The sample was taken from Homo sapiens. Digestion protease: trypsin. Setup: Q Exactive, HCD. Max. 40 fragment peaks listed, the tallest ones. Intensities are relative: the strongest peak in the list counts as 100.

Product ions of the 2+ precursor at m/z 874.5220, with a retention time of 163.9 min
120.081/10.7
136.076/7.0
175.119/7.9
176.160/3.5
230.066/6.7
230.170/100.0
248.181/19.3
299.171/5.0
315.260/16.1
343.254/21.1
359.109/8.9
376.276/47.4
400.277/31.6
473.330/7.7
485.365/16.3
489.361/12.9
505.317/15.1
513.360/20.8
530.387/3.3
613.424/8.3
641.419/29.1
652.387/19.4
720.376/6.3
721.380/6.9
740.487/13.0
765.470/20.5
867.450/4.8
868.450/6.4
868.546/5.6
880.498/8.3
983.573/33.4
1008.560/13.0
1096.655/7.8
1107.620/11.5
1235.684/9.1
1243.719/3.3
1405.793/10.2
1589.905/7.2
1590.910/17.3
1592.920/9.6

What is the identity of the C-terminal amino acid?
Lysine (K).

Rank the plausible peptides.
(tmt)-LGIQVQDIFEK(tmt)
Certainty: secure

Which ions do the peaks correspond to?
  120.081 imm(F)
  230.170 intact tag
  299.171 internal GIQ
  315.260 a(1)
  343.254 b(1)
  376.276 y(1)
  400.277 b(2)
  485.365 a(3)
  505.317 y(2)
  513.360 b(3)
  613.424 a(4)
  641.419 b(4)
  652.387 y(3)
  740.487 b(5)
  765.470 y(4)
  868.546 b(6)
  880.498 y(5)
  983.573 b(7)
  1008.560 y(6)
  1096.655 b(8)
  1107.620 y(7)
  1235.684 y(8)
  1243.719 b(9)
  1405.793 y(10)

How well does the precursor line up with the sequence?
We calculate m/z 874.5216, so the error is +0.5 ppm.